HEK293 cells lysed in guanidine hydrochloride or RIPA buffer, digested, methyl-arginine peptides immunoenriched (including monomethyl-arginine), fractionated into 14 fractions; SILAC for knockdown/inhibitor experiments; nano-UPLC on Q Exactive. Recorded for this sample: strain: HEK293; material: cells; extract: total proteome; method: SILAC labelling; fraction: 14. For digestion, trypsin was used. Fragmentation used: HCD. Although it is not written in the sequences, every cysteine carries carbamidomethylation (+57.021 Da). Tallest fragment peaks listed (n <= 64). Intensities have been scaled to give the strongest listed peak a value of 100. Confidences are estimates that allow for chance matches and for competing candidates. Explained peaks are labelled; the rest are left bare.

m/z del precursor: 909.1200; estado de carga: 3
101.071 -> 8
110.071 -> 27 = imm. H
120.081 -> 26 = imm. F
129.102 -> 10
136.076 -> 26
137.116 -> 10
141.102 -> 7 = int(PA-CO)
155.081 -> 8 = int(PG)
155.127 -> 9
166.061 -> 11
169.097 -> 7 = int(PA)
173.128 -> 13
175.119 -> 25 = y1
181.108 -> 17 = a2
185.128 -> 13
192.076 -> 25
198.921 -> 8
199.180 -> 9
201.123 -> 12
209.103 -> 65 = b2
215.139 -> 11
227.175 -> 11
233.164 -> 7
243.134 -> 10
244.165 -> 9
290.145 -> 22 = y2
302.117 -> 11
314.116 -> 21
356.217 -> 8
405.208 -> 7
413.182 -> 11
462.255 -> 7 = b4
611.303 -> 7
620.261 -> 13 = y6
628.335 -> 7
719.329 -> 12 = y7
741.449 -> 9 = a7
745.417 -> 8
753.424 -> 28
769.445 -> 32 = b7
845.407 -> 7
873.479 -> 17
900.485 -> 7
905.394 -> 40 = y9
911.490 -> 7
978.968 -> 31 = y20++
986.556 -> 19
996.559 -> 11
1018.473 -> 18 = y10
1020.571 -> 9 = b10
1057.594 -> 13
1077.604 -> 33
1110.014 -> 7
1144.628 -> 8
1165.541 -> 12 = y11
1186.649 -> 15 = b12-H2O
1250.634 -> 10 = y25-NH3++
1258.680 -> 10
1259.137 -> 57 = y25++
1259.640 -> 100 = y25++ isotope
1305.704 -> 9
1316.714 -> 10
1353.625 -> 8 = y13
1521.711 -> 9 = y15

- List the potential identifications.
  #1 AHPRPPLPPGPSPASTFLGEVASGDDR	0.90

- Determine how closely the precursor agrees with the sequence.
  m/z calculated: 909.1279. Resulting error: -8.7 ppm.

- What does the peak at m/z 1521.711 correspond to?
  Ion: y15. m/z: 1521.711. Corresponds to the last 15 residues (PASTFLGEVASGDDR), charge 1+.

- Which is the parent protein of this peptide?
  Phosphatidylinositol 3,4,5-trisphosphate 5-phosphatase 2 (INPPL1, O15357), residues 1093 to 1119.

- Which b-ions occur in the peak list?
  b2, b4, b7 and b10.